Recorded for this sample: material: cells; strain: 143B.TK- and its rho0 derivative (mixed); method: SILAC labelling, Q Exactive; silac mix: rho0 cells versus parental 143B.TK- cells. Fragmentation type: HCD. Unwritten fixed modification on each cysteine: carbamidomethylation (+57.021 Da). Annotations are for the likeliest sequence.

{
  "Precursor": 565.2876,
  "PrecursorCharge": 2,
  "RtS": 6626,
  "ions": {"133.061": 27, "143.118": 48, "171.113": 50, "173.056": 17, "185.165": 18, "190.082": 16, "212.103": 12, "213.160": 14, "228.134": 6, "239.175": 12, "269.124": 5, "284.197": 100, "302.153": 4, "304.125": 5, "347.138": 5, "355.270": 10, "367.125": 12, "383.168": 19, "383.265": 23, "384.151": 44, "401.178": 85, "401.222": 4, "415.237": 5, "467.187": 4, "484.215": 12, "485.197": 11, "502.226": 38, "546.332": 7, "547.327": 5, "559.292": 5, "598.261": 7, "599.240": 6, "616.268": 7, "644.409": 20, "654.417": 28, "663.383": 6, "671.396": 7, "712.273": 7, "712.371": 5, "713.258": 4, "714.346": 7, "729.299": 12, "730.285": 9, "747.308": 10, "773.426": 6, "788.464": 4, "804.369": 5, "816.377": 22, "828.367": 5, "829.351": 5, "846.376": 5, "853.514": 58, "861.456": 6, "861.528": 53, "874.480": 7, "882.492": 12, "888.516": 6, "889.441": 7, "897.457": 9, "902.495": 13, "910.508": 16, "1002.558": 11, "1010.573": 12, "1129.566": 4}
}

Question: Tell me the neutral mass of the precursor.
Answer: Take the m/z, subtract 1.00728, multiply what remains by 2, and you get 1128.561 Da.

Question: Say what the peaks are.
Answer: b3 284.197, y4 401.178, b2 171.113, a2 143.118, y4-NH3 384.151, y5 502.226, y1 133.061, b4 383.265, y4-H2O 383.168, LV-CO internal 185.165, y2-NH3 173.056, y2 190.082, LV internal 213.160, y5-H2O 484.215, y7-H2O 729.299, PN internal 212.103, y5-NH3 485.197, a4 355.270, y7 747.308, y7-NH3 730.285, y6 616.268, y6-H2O 598.261, y6-NH3 599.240, MNT internal 347.138, y8-NH3 829.351, y8-H2O 828.367, PNG internal 269.124, y3 304.125, b7-NH3 712.371, y8 846.376, precursor 1129.566

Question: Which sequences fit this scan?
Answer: GILVMNTPNGN
Estimated probability: 99%

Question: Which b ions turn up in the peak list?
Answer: b2, b3 and b4.